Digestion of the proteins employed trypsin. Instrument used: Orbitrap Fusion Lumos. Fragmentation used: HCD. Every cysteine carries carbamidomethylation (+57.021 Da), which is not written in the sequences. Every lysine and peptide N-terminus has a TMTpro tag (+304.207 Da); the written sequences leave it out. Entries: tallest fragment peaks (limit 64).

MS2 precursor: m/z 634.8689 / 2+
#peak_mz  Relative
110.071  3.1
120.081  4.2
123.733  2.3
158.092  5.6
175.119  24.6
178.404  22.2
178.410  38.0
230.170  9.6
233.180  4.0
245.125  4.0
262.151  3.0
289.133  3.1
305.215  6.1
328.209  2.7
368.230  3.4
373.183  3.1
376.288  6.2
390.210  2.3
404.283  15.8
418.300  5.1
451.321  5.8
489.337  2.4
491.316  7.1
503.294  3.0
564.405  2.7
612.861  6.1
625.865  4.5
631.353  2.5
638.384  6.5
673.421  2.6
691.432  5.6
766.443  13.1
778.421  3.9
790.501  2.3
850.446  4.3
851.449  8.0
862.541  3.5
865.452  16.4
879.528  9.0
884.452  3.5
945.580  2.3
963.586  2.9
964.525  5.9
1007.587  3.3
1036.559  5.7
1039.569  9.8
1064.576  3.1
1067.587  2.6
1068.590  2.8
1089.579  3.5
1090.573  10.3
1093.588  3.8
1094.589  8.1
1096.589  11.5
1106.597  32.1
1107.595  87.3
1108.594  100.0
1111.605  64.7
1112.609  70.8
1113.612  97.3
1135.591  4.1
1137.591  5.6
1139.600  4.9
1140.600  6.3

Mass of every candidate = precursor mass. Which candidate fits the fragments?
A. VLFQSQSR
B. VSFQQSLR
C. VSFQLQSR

The answer is C, VSFQLQSR.

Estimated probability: 99%
Explained peaks:
m/z 120.081: imm. F
m/z 158.092: y1-NH3
m/z 175.119: y1
m/z 245.125: y2-NH3
m/z 262.151: y2
m/z 305.215: cleaved tag
m/z 373.183: y3-NH3
m/z 376.288: a1
m/z 390.210: y3
m/z 404.283: b1
m/z 491.316: b2
m/z 503.294: y4
m/z 625.865: prec-H2O^2+
m/z 631.353: y5
m/z 638.384: b3
m/z 766.443: b4
m/z 778.421: y6
m/z 865.452: y7
m/z 879.528: b5
m/z 1007.587: b6